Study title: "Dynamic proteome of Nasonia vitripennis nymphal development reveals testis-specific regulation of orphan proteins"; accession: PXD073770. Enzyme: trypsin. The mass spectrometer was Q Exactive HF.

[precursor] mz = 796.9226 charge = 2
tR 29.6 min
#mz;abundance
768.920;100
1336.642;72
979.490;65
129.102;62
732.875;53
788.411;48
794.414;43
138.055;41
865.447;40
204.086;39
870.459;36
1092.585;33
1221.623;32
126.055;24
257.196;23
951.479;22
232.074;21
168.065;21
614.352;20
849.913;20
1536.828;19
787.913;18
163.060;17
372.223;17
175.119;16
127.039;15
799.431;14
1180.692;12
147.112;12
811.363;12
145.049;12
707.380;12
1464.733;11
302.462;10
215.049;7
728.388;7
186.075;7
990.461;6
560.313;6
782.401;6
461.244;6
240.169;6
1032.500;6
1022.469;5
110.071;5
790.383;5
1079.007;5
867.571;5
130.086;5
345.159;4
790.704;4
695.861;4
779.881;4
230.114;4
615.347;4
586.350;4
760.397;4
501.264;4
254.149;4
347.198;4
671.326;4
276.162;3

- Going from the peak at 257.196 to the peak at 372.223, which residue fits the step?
  Between the peaks lies a gap of 115.027, matching aspartate (D), for which the residue mass is 115.027.

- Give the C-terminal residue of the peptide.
  Arginine (R)

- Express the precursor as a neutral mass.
  Taking the proton mass 1.00728 off the m/z and then multiplying by 2 gives 1591.831 Da.

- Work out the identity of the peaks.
  y1 +R = 175.119, y2 +T = 276.162, y3 +A = 347.198, y4 +N = 461.244, y5 +V = 560.313, y6 +F = 707.380, y7 +S = 794.414, y8 +A = 865.447, y9 +N = 979.490, y10 +L = 1092.585, y11 +E = 1221.623, y12 +D = 1336.642, y13 +K = 1464.733, y13++ = 732.875, b2 +KK = 257.196, b3 +D = 372.223, b4 +E = 501.264, b5 +L = 614.352, b6 +N = 728.388, b7 +A = 799.431, b2-NH3 = 240.169, b7-NH3 = 782.401, a5 = 586.350, p-H2O++ = 787.913, p-NH3++ = 788.411

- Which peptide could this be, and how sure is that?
  KKDELNASFVNATR [very high]

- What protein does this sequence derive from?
  Uncharacterized protein (A0A7M7QHS0), residues 135 to 148; the same sequence is also encoded elsewhere (other genes: 6).

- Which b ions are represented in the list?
  b2, b3, b4, b5, b6 and b7.

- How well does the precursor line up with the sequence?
  That is an error of -0.7 ppm, since the calculated m/z is 796.9232.